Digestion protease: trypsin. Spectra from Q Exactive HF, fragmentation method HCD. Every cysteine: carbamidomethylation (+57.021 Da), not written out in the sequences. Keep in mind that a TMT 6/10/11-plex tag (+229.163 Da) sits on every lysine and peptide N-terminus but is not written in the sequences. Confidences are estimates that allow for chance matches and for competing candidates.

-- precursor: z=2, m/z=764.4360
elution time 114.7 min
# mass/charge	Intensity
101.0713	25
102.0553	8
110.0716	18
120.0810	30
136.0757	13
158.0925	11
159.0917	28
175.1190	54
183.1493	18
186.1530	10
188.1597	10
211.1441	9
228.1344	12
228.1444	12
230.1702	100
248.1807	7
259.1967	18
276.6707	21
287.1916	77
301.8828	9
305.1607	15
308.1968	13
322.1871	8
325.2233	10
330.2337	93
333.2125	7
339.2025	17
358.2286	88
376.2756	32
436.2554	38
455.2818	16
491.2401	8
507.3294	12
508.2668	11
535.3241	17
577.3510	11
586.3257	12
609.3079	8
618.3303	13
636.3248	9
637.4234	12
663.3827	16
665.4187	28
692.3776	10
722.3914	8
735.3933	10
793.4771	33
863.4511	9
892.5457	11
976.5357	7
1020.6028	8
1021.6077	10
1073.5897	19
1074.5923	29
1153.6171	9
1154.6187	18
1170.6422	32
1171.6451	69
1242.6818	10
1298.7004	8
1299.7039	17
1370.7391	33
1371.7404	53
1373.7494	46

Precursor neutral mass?
Result 1526.857 Da; calc: (m/z − 1.00728) × 2.

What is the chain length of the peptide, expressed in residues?
Residues: 11.

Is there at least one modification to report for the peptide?
No.

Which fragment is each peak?
101.0713 = imm Q; 120.0810 = imm F; 158.0925 = y(1)-NH3; 159.0917 = imm W; 175.1190 = y(1); 183.1493 = int PL-CO; 211.1441 = int PL; 228.1344 = int QV; 230.1702 = intact tag; 259.1967 = a(1); 287.1916 = b(1); 305.1607 = y(2)-NH3; 308.1968 = int PPL; 322.1871 = y(2); 330.2337 = a(2); 339.2025 = int PLQ; 358.2286 = b(2); 436.2554 = int PPLQ; 455.2818 = b(3); 491.2401 = y(3)-NH3; 508.2668 = y(3); 535.3241 = int PPLQV; 636.3248 = y(4); 637.4234 = a(5); 663.3827 = int PPLQVQ; 665.4187 = b(5); 735.3933 = y(5); 793.4771 = b(6); 863.4511 = y(6); 892.5457 = b(7); 976.5357 = y(7); 1020.6028 = b(8); 1073.5897 = y(8); 1153.6171 = y(9)-NH3; 1170.6422 = y(9)

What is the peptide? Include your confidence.
GAPPLQVQWFR - near certain, 99%

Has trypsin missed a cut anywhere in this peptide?
No.

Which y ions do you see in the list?
y1, y2, y3, y4, y5, y6, y7, y8 and y9.

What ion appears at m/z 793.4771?
For m/z 793.4771, the assignment is b(6): the first 6 residues (GAPPLQ), charge 1+.

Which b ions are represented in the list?
b1, b2, b3, b5, b6, b7 and b8.